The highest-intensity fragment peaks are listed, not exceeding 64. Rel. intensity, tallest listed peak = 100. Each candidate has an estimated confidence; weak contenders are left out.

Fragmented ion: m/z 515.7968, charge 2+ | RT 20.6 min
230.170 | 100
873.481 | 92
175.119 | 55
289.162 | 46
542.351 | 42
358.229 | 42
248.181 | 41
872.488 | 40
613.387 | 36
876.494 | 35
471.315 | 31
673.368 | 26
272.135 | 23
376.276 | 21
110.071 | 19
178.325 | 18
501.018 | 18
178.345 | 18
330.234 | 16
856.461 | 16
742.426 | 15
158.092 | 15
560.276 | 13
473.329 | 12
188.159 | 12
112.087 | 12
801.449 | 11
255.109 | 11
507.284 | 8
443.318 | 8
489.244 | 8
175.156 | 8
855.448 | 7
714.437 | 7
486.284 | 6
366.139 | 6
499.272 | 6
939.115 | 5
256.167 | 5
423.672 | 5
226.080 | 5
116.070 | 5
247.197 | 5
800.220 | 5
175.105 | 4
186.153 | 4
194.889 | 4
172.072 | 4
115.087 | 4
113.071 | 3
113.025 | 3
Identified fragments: {"175.119": "y1", "289.162": "y2", "489.244": "y4", "560.276": "y5", "673.368": "y6", "358.229": "b1", "471.315": "b2", "542.351": "b3", "613.387": "b4", "742.426": "b5", "856.461": "b6", "158.092": "y1-17", "272.135": "y2-17", "330.234": "a1", "443.318": "a2", "714.437": "a5", "507.284": "precursor-17^2", "256.167": "int. LAA", "112.087": "R-17 immonium", "230.170": "whole tag"}
Interpretation: (tmt)-QLAAENR
Chance of being right: 0.99
Mods: a TMT 6/10/11-plex tag on the N-terminus; Formula: C40[13C]4H76N13[15N]O14; Explained intensity: 55%; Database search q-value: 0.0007; Organism: Homo sapiens; Precursor neutral mass: 1029.579 Da; Residues whose order the peaks leave open: none

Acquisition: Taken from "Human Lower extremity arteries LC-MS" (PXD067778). The specimen is from Homo sapiens. The study screens proteins in lower extremity arteries from patients with type 2 diabetes and from non-diabetic controls to find therapeutic targets for diabetic vascular complications. Three diabetic and three control artery samples, obtained at amputation, were labelled with a 6-plex TMT and measured together in repeated injections. Sample details: material: lower extremity artery. Protease used: trypsin. For these measurements the instrument was TripleTOF 5600 and fragmentation was done by HCD.